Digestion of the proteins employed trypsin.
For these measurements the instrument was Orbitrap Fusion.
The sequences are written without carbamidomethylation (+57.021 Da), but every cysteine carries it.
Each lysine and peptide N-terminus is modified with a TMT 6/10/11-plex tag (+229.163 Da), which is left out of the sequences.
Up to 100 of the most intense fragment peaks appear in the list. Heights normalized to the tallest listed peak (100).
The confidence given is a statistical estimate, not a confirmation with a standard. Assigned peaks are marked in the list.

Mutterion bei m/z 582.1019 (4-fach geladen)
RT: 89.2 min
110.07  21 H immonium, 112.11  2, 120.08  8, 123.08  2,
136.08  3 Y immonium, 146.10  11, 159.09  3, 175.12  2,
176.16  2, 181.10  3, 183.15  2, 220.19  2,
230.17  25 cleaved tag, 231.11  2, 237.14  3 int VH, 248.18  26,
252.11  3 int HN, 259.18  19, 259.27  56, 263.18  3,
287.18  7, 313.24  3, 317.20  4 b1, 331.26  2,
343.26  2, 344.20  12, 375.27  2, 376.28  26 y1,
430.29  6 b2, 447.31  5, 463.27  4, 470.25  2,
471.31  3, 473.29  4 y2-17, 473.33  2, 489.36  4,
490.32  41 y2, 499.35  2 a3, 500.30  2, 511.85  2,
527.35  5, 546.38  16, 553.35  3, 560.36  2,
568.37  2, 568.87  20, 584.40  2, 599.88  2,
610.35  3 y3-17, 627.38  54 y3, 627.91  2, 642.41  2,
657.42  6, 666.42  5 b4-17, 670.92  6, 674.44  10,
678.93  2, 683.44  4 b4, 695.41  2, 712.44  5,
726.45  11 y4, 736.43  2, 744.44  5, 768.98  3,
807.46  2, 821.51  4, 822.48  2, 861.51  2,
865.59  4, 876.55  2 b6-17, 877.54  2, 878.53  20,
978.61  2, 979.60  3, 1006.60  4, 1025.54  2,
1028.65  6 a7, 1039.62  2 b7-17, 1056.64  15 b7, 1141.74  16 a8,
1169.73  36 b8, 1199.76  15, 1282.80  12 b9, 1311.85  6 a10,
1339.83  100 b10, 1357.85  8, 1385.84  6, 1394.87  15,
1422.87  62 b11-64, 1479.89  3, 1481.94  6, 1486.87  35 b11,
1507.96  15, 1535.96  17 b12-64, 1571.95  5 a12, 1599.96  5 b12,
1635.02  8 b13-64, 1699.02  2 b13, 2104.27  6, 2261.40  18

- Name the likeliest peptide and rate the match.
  {"SLPRPIYILGM[+15.9949]IVHNK": "high, 99%"}

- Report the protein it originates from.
  4-hydroxy-3-methylbut-2-enyl diphosphate reductase (ispH, P54473), residues 30 to 45.

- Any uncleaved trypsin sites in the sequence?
  The peptide contains none.